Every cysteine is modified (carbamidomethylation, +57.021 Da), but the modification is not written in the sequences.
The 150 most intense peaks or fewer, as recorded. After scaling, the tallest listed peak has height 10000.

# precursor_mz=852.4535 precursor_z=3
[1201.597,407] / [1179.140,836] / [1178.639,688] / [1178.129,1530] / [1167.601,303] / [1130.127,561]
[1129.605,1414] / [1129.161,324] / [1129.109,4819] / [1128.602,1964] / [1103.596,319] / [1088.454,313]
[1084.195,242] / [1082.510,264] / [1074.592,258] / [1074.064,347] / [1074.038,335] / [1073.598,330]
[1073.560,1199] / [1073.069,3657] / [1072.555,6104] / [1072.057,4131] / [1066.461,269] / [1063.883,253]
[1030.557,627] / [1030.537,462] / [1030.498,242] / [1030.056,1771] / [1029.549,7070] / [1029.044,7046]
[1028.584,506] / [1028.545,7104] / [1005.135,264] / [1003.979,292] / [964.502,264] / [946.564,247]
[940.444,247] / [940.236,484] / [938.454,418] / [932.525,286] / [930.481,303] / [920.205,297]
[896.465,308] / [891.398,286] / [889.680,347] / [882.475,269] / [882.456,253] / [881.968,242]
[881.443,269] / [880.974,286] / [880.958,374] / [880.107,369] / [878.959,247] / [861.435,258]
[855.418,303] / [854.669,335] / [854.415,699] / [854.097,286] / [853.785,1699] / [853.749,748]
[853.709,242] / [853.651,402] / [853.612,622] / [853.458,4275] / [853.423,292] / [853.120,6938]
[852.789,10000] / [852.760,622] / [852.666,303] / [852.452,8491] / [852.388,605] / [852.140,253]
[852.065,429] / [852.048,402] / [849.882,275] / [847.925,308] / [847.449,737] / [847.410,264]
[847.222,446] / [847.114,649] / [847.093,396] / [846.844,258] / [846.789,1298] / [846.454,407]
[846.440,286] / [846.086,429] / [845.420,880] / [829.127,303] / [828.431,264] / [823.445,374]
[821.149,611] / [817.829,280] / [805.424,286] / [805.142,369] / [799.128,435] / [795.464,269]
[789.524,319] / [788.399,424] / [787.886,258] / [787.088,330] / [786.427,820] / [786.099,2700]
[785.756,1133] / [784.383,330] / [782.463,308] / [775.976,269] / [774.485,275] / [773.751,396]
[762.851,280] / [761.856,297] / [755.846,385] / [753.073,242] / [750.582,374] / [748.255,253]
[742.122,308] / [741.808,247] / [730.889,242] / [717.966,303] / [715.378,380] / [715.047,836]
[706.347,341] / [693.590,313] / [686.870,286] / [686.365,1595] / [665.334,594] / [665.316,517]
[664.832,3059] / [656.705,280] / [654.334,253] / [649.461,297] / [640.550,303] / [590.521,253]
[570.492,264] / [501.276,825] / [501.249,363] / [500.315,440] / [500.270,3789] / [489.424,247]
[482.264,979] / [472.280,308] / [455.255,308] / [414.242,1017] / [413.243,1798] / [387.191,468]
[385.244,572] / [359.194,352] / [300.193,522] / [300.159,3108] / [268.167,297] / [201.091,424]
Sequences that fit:
1. AEVLSPVVSVFVPPRNSLSGDGNSK (0.90)
Modified residues: none
Monoisotopic mass: 2554.3391 Da
Precursor mass error: -0.2 ppm
Matched intensity: 66%
Cleavages seen: 8 of 24
Residues the ladder does not order: A1-E2, P6-V7, S9-V10, F11-V12, P13-K25
Annotated peaks: y13 2+ (664.83) | y15 2+ (787.89) | y17 2+ (880.96) | y18 2+ (930.48) | y20 2+ (1028.55) | y21 2+ (1072.06) | y22 2+ (1128.60) | y23 2+ (1178.13) | y23 3+ (785.76) | b2 (201.09) | b3 (300.16) | b4 (413.24) | b5 (500.27) | b8 (795.46) | y4-H2O (387.19) | y16-H2O 2+ (828.43) | b5-H2O (482.26) | b17-H2O 2+ (880.97) | a4 (385.24) | a5 (472.28) | parent-H2O 3+ (846.45) | parent-NH3 3+ (846.79) | parent 3+ (852.45) | internal-VLS (300.19) | b4 iso1 (414.24) | b5 iso1 (501.28) | y13 2+ iso1 (665.33) | parent 3+ iso1 (852.79) | parent 3+ iso2 (853.12) | parent 3+ iso3 (853.46) | y20 2+ iso1 (1029.04) | y20 2+ iso2 (1029.55) | y20 2+ iso3 (1030.06) | y21 2+ iso1 (1072.56) | y22 2+ iso1 (1129.11) | y22 2+ iso2 (1129.61) | y23 2+ iso1 (1178.64) | y23 2+ iso2 (1179.14)

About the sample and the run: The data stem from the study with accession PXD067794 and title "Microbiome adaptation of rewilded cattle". Sample source (organism): Bos taurus. The sample: material: feces; setting: rewilded free-ranging herd, forest and coastal foraging; extract: microbial cell protein, in-gel tryptic digest. Peptides were produced with trypsin as the protease. Spectra were acquired on timsTOF Pro.